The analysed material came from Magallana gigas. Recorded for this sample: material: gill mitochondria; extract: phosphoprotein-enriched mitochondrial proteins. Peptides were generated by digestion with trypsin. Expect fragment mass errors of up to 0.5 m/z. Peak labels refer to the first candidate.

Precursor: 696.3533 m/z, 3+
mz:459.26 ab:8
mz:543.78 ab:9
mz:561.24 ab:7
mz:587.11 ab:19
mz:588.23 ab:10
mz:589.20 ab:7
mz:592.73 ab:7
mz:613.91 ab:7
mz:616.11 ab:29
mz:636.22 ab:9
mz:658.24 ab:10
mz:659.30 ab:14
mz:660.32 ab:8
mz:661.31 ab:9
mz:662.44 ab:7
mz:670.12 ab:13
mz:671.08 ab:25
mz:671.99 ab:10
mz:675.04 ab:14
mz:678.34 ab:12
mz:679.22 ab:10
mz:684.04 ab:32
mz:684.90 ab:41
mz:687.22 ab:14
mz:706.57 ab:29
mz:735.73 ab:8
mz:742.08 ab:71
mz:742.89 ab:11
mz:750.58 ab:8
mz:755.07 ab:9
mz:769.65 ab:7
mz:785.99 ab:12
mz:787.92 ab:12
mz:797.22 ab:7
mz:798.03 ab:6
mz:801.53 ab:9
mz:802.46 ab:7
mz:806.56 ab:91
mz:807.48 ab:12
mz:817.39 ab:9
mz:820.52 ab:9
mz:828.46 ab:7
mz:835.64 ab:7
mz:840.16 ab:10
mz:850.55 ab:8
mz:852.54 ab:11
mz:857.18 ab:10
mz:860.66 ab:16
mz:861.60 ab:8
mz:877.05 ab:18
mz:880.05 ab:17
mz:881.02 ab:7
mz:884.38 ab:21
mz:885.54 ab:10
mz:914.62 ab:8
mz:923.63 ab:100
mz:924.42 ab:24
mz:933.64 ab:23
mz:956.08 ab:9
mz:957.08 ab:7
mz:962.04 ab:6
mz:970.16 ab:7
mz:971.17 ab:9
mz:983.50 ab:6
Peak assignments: 561.24 y5 | 884.38 y7 | 983.50 y8 | 613.91 y10^2 | 671.08 y11^2 | 706.57 y12^2 | 742.08 y13^2 | 806.56 y14^2 | 880.05 y15^2 | 923.63 y16^2 | 459.26 b4-NH3 | 659.30 b6-NH3 | 971.17 b17^2 or y17-H2O^2 | 885.54 y7+i
Suggested sequence: QISFEAANNEVWHMLIGK 0.99
Formula: C94H143N25O27S
Intensity explained: 42%